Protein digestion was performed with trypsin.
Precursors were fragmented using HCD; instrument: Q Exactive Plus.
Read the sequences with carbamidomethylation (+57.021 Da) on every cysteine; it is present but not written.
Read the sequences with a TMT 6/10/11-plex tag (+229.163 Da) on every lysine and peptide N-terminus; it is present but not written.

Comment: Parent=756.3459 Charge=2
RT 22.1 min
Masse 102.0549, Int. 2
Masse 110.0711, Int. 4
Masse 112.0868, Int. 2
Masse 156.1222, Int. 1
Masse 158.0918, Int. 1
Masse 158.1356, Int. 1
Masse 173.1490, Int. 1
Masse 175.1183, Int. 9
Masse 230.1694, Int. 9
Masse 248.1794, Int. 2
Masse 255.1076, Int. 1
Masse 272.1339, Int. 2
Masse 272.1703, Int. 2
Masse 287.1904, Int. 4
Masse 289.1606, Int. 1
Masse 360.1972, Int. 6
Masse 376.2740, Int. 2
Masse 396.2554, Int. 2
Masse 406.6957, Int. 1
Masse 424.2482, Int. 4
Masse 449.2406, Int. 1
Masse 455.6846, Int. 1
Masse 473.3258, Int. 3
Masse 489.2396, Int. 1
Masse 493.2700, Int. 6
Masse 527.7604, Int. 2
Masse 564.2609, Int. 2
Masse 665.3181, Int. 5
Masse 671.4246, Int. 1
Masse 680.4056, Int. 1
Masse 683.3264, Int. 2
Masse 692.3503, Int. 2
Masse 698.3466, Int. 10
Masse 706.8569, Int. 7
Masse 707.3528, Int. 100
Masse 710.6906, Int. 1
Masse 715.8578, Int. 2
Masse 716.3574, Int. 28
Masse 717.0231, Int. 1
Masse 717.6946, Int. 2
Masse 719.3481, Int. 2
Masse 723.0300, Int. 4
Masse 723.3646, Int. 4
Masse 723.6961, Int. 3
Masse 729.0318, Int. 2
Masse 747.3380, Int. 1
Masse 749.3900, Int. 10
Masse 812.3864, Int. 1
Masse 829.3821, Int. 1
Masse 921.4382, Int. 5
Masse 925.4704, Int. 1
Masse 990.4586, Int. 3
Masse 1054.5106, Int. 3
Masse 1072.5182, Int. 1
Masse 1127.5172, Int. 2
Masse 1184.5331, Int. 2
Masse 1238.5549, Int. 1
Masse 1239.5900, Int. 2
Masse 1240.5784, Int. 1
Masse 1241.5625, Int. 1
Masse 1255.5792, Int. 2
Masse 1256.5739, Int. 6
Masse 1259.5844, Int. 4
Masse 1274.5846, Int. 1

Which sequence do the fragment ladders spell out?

At charge 2+, a precursor m/z of 756.3459 gives a neutral mass of 1510.677 Da.

From a start of water plus a proton (19.018), the y ions read from the C-terminal end:
y1 175.1183: +156.1005 = R
y2 289.1606: +114.0423 = N
y3 360.1972: +71.0366 = A
y4 489.2396: +129.0424 = E
y6 749.3900: +260.1504 = a gap (could be F + L/I, in either order)
y8 921.4382: +172.0482 = a gap (could be D + G, in either order)
Remainder from the last y ion to MH+: 590.25 = a gap (residues unknown)

Here is the b series, read from the N-terminus and starting from a proton (1.007):
b1 287.1904: +286.1831 = G with the terminal +229.16
b2 424.2482: +137.0578 = H

From b 424.2482, y 921.4382 and the neutral mass: 167.01 = S(+79.97)

Partial sequence: GHS(ph)<172.0482><260.1504>EANR.

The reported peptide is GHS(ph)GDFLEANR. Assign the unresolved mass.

Gap 172.0482 -> GD (172.048)
Gap 260.1504 -> FL (260.152)
Peptide mass: 1510.677 Da (calculated).

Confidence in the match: 0.99
Ions assigned:
175.1183  y1
289.1606  y2
360.1972  y3
489.2396  y4
749.3900  y6
921.4382  y8
287.1904  b1
424.2482  b2
455.6846  b6++
158.0918  y1-NH3
272.1339  y2-NH3
990.4586  y9-H3PO4
1127.5172  y10-H3PO4
564.2609  y10-H3PO4++
493.2700  b3-H3PO4
665.3181  b5-H3PO4
812.3864  b6-H3PO4
406.6957  b6-H3PO4++
925.4704  b7-H3PO4
1054.5106  b8-H3PO4
527.7604  b8-H3PO4++
1239.5900  b10-H3PO4
396.2554  a2
707.3528  p-H3PO4++
747.3380  p-H2O++
102.0549  immonium E
110.0711  immonium H
112.0868  immonium R-NH3
230.1694  cleaved tag